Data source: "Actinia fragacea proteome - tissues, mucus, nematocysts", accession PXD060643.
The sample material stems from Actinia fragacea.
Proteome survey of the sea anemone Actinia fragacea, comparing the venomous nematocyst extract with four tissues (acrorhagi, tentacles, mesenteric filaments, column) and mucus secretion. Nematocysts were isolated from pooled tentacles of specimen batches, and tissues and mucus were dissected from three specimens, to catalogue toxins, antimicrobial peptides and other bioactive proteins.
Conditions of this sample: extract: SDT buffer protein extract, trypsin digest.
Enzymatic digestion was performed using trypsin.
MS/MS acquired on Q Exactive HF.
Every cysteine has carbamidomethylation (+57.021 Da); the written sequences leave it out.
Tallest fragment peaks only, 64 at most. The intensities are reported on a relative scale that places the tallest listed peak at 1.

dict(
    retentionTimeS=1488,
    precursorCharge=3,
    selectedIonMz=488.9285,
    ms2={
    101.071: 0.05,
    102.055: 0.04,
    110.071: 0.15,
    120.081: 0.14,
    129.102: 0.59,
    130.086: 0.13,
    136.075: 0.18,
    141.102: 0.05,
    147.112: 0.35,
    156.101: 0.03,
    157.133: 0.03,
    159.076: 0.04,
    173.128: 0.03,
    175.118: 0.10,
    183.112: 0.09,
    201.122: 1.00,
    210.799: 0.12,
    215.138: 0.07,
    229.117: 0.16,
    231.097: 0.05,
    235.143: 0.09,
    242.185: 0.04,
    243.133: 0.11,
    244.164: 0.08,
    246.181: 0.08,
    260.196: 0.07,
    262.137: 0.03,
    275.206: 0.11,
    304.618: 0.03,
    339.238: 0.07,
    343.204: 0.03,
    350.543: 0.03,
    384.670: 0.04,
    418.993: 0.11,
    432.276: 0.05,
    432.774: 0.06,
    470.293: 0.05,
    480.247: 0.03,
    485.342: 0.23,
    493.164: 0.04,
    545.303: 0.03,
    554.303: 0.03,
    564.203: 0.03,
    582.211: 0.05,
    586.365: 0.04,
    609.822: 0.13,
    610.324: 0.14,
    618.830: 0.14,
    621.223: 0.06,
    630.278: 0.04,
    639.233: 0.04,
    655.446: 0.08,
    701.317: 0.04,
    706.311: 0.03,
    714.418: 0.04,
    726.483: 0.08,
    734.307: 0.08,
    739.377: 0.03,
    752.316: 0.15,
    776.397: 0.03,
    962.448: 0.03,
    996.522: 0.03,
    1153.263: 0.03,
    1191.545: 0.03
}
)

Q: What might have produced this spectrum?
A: DLEEDHAGIPLKK, 99%

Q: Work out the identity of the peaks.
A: y1 at 147.11, y2 at 275.21, y4 at 485.34, y6 at 655.45, y7 at 726.48, y8 2+ at 432.28, y10 2+ at 554.30, y11 2+ at 618.83, b2 at 229.12, y1-H2O at 129.10, y1-NH3 at 130.09, y10-H2O 2+ at 545.30, y11-H2O 2+ at 609.82, a2 at 201.12, int(LE-CO) at 215.14, int(LK) at 242.19, int(LE) at 243.13, int(PLK) at 339.24, imm E at 102.06, imm H at 110.07, y11-H2O 2+ iso1 at 610.32

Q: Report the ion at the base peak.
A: Ion: a2. m/z: 201.122. Corresponds to the first 2 residues (DL), charge 1+, minus CO.